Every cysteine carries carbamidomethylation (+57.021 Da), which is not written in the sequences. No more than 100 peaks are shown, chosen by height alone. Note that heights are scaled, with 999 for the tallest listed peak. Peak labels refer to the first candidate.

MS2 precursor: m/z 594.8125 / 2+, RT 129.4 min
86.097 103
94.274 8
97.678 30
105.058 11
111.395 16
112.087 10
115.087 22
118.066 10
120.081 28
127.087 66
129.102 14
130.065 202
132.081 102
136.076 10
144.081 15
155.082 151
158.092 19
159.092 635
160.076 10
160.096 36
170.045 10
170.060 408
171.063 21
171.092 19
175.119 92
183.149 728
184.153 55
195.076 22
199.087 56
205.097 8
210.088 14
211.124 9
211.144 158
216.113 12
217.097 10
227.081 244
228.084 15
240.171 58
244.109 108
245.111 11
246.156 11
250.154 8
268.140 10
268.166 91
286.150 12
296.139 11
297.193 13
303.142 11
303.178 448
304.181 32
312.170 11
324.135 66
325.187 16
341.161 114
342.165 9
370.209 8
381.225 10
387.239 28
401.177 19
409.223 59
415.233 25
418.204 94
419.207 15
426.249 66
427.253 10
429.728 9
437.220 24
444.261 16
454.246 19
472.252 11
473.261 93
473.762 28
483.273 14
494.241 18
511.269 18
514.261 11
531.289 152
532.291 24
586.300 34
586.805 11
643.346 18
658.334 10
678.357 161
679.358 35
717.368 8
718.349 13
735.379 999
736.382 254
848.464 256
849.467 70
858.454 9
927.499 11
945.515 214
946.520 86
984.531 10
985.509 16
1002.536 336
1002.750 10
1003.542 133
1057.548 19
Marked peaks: 735.379: y7, 183.149: internal PI-CO, 159.092: immonium W, 303.178: y3, 1002.536: y10, 848.464: y8, 736.382: y7+i, 945.515: y9, 678.357: y6, 211.144: internal PI, 531.289: y5, 155.082: internal GP, 1003.542: y10+i, 341.161: b3, 244.109: b2, 86.097: immonium L/I, 418.204: y4, 473.261: y9²⁺, 175.119: y1, 268.166: internal GPI, 946.520: y9+i, 849.467: y8+i, 426.249: a4, 127.087: internal GP-CO, 184.153: internal PI-CO+i, 160.096: immonium W+i, 679.358: y6+i, 586.300: precursor-NH3²⁺, 304.181: y3+i, 120.081: immonium F, 473.762: y9²⁺+i, 415.233: internal PIGF, 532.291: y5+i, 454.246: b4, 158.092: y1-NH3, 401.177: y4-NH3, 511.269: b5, 643.346: internal PIGFID, 325.187: internal GPIG, 985.509: y10-NH3, 419.207: y4+i, 483.273: a5, 718.349: y7-NH3, 216.113: a2, 286.150: y3-NH3, 927.499: y9-H2O, 245.111: b2+i, 514.261: y5-NH3, 246.156: y2, 586.805: precursor-NH3²⁺+i, 984.531: y10-H2O, 112.087: immonium R-NH3, 427.253: a4+i, 658.334: b6, 342.165: b3+i, 717.368: y7-H2O, 205.097: internal GF
Peptide: WGPIGFIDGAR - 99%
Mods: none | Formula: C56H81N15O14 | Intensity explained: 79% | Protein's organism: Leishmania tarentolae | Observed mass: 1187.610 Da | Order not fixed by the main ion series: none

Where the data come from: Species in the dataset: Leishmania tarentolae and Trypanosoma cruzi cruzi. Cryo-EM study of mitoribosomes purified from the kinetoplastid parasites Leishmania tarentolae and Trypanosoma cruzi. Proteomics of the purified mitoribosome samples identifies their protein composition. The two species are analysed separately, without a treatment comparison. The digestion used trypsin. MS instrument: Q Exactive | fragmentation: HCD.